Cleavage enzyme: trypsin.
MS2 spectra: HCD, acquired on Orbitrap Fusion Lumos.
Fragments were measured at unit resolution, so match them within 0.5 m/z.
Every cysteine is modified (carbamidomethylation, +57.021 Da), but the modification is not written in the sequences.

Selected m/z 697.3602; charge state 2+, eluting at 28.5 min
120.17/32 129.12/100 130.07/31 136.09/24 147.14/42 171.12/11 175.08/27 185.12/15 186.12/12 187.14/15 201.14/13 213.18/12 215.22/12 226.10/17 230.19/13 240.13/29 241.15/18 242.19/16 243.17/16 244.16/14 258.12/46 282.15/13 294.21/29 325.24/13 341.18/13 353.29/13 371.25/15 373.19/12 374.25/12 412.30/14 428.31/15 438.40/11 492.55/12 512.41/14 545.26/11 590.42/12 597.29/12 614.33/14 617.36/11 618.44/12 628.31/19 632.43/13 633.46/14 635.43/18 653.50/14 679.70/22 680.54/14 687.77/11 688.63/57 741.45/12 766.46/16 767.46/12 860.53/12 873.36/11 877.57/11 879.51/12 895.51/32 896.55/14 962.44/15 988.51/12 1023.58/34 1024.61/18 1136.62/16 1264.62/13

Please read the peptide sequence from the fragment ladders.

The neutral mass of the precursor (m/z 697.3602, 2+) is 1392.706 Da.

y ions in order from the C-terminus, measured from water plus a proton (19.018):
y1 147.14: +128.12 = K/Q
y2 294.21: +147.07 = F
y? 635.43: +341.22 = a gap, left open
y? 766.46: +131.03 = M
y? 895.51: +129.05 = E
y? 1023.58: +128.07 = K/Q
y? 1136.62: +113.04 = L/I
y? 1264.62: +128.00 = K/Q
MH+ minus the last y ion: 129.09 = E

b series, N-terminal residue first, counted from a proton (1.007):
b2 258.12: +257.11 = maybe A + W, or C(+57.02) + P, or E + K/Q, or R + T; order not shown
b3 371.25: +113.13 = L/I
b5 628.31: +257.06 = maybe A + W, or C(+57.02) + P, or E + K/Q, or R + T; order not shown
b7 873.36: +245.05 = maybe M + N; order not shown

The complement of y 635.43 lies 114.07 from b 873.36: N
The complement of y 294.21 lies 227.15 from b 873.36: maybe A + R, or K/Q + V, or L/I + N; order not shown

What the steps support is E(K/Q)L(K/Q)EMN<227.15>F(K/Q); they leave the rest open. Any L could be I.

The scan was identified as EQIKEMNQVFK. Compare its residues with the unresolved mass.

Gap 227.15 -> QV (227.127)
Peptide mass: 1392.707 Da (calculated).

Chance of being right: 99%
Identified fragments:
  120.17 F immonium
  129.12 y1-H2O+
  147.14 y1+
  230.19 a2+
  240.13 b2-H2O+
  258.12 b2+
  294.21 y2+
  353.29 b3-H2O+
  371.25 b3+
  512.41 y8++
  628.31 b5+
  635.43 y5+
  688.63 precursor-H2O++
  741.45 b6-H2O+
  766.46 y6+
  873.36 b7+
  895.51 y7+
  896.55 y7+ M+1
  1023.58 y8+
  1024.61 y8+ M+1
  1136.62 y9+
  1264.62 y10+